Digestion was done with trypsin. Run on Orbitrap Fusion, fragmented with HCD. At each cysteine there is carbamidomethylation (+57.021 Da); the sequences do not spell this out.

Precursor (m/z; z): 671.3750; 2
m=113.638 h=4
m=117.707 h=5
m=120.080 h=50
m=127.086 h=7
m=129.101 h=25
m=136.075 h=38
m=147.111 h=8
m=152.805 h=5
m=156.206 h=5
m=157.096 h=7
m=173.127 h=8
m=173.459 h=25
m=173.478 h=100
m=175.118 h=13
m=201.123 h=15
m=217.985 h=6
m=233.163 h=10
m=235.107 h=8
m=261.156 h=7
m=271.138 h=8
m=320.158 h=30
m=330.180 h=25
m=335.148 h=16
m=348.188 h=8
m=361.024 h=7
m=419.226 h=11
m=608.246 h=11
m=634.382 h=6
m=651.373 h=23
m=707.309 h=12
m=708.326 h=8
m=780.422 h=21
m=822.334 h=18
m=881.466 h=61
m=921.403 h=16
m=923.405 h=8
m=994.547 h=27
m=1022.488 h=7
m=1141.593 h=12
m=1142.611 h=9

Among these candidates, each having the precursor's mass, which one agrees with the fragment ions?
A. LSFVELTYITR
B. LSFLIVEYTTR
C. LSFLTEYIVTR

C

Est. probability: 0.99
Labelled peaks:
* 175.12 = y1
* 651.37 = y5
* 780.42 = y6
* 881.47 = y7
* 994.55 = y8
* 201.12 = b2
* 348.19 = b3
* 330.18 = b3-H2O
* 173.13 = a2
* 233.16 = FL-CO internal
* 235.11 = SF internal
* 261.16 = FL internal
* 120.08 = F immonium
* 136.08 = Y immonium